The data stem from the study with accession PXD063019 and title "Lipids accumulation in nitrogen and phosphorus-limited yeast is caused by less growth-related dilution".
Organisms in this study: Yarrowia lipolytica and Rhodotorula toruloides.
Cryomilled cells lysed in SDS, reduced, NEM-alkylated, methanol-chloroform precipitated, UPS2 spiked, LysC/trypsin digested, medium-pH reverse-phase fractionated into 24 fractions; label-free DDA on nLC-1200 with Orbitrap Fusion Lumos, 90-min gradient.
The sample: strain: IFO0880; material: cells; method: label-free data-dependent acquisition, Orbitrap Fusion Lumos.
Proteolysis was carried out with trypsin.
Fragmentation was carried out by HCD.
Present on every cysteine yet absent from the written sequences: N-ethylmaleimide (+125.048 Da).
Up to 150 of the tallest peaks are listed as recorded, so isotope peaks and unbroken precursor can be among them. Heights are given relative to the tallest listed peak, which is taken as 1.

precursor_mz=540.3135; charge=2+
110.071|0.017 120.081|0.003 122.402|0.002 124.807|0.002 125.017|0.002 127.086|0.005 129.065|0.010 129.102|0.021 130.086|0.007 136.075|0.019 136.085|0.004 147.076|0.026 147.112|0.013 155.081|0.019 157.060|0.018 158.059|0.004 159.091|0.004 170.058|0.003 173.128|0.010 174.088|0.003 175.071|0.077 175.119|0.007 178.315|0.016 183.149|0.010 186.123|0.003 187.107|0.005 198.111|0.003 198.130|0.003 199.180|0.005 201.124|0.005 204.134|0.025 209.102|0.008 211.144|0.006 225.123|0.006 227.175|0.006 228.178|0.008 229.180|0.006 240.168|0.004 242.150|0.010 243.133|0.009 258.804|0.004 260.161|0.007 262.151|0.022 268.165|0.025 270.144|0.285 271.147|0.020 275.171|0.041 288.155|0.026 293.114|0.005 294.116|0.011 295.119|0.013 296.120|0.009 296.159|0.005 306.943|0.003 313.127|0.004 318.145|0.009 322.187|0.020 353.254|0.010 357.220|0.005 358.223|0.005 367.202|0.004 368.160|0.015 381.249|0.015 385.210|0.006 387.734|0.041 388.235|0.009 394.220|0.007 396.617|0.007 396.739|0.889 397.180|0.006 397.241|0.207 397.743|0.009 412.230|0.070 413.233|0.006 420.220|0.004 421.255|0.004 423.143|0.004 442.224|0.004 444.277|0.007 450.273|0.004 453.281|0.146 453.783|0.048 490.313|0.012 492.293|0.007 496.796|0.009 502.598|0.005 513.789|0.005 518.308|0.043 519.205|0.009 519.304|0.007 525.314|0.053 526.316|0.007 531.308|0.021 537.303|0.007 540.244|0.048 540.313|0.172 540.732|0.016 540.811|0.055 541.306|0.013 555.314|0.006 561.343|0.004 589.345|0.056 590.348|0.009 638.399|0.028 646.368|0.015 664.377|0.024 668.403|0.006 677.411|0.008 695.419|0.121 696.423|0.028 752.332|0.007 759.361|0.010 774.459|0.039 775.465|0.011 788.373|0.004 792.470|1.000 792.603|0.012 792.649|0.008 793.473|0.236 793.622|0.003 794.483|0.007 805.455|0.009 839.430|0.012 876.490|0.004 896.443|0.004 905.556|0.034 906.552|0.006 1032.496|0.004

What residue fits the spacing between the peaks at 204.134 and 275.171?
A difference of 71.037 is observed; it matches alanine (A), residue mass 71.037.

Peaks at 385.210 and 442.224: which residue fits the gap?
The match is glycine (G): gap 57.014, residue mass 57.021.

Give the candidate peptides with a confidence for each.
* SSLPGLLHAGK, 99%

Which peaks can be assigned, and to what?
imm H 110.071 | internal-PG-CO 127.086 | internal-AG 129.065 | y1-H2O 129.102 | y1-NH3 130.086 | a2 147.076 | y1 147.112 | internal-PG 155.081 | b2-H2O 157.060 | internal-SL-CO 173.128 | b2 175.071 | internal-LP-CO 183.149 | y2-H2O 186.123 | y2-NH3 187.107 | internal-LL-CO 199.180 | internal-SL 201.124 | y2 204.134 | internal-HA 209.102 | internal-LP 211.144 | internal-LL 227.175 | a3 260.161 | internal-LPG 268.165 | b3-H2O 270.144 | b3-H2O iso1 271.147 | y3 275.171 | b3 288.155 | internal-LHA 322.187 | internal-LPGL 381.249 | b4 385.210 | y4-H2O 394.220 | y8++ 396.739 | y8++ iso1 397.241 | y8++ iso2 397.743 | y4 412.230 | y4 iso1 413.233 | internal-GLLH 421.255 | b5 442.224 | y9++ 453.281 | y9++ iso1 453.783 | y10++ 496.796 | internal-PGLLH 518.308 | y5 525.314 | y5 iso1 526.316 | prec-H2O++ 531.308 | b6-H2O 537.303 | prec++ 540.313 | prec++ iso1 540.811 | b6 555.314 | internal-PGLLHA 589.345 | internal-PGLLHA iso1 590.348 | y6 638.399 | b7 668.403 | y7 695.419 | y7 iso1 696.423 | y8 792.470 | y8 iso1 793.473 | y8 iso2 794.483 | b8 805.455 | b9 876.490 | y9 905.556 | y9 iso1 906.552

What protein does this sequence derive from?
DNA repair protein rad16 (Rt10032_c12g4682, A0A511KL51, Rhodotorula toruloides), residues 854 to 864 (other genes whose proteins hold it: 2).